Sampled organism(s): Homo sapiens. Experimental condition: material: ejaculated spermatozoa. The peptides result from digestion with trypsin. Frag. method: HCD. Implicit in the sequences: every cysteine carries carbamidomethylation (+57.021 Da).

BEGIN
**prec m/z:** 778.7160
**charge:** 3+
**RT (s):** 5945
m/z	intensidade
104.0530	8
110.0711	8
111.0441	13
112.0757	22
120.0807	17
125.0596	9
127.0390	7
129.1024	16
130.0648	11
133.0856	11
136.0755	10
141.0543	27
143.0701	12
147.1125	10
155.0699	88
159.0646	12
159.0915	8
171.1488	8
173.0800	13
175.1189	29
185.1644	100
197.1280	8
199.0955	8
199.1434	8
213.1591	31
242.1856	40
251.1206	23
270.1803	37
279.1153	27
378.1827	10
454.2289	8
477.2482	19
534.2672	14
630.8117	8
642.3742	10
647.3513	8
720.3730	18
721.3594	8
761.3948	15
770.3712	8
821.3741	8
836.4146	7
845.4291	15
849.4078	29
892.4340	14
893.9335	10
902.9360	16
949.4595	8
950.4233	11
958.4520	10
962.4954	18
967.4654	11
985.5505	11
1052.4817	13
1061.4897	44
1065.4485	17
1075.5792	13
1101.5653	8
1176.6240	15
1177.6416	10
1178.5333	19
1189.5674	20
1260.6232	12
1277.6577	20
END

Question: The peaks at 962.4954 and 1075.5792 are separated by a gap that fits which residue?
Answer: Difference 113.0838, in line with leucine or isoleucine (L/I) (residue mass 113.0841).

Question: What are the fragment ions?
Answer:
y1 175.1189
y4 534.2672
y6 720.3730
y7 849.4078
y8 962.4954
y9 1075.5792
y10 1176.6240
y11 1277.6577
y15(2+) 845.4291
y16(2+) 902.9360
y17(2+) 967.4654
y19(2+) 1061.4897
b2 213.1591
b3 270.1803
y15-H2O(2+) 836.4146
y16-H2O(2+) 893.9335
y17-H2O(2+) 958.4520
y19-H2O(2+) 1052.4817
b17-NH3(2+) 892.4340
a2 185.1644
a3 242.1856
immonium M 104.0530
immonium H 110.0711

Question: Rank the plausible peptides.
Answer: LVGMEN[Deamidated]TSSHTTLIESVLMDR
Estimated probability: 99%
Next best: none

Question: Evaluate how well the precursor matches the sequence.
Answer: The theoretical value, m/z 778.7154, yields a relative error of +0.8 ppm.

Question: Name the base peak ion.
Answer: The peak at m/z 185.1644 belongs to a2, i.e. the first 2 residues (LV), charge 1+, minus CO.

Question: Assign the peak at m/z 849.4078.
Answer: The ion at m/z 849.4078 is y7, corresponding to the last 7 residues (ESVLMDR), charge 1+.

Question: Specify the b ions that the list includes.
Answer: b2 and b3.